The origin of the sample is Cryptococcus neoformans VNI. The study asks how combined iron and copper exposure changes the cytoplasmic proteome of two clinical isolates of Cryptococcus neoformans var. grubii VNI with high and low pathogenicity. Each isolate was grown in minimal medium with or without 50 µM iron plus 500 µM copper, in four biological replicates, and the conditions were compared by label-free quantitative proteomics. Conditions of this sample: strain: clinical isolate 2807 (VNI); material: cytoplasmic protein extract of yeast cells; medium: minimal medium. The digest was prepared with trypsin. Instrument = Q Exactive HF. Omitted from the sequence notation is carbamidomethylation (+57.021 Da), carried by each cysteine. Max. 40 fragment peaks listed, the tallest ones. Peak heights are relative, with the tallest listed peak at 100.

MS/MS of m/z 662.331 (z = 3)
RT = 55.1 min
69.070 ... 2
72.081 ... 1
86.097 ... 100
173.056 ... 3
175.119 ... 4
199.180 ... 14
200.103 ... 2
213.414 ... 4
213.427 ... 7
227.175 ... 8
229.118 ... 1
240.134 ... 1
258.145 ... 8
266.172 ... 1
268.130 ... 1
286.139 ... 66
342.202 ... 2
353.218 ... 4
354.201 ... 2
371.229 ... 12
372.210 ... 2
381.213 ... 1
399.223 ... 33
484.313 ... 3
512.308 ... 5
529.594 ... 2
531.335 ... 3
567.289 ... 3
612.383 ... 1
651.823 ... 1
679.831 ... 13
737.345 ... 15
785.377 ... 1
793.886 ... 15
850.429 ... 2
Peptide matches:
  GDIIIDGGNSHYPDSIRR, probability 90%
Mods: none | Chemical formula: C84H133N27O29 | Calculated mass: 1983.9763 Da | Explained intensity: 92% | Bond coverage: 8 of 17 | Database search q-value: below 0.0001 | Taxon: Cryptococcus neoformans | Order not shown by the fragments: G1-D2, G7-Y12, P13-D14, S15-R17
Marked peaks:
L/I immonium: 86.097
b2+: 173.056
y1+: 175.119
internal II-CO: 199.180
internal II: 227.175
internal DI: 229.118
a3+: 258.145
y4++: 266.172
b3-H2O+: 268.130
b3+: 286.139
internal DII: 342.202
a4+: 371.229
y6++: 372.210
b4-H2O+: 381.213
b4+: 399.223
a5+: 484.313
b5+: 512.308
y4+: 531.335
y15+++: 567.289
y12++: 679.831
y13++: 737.345
y14-NH3++: 785.377
y14++: 793.886
y15++: 850.429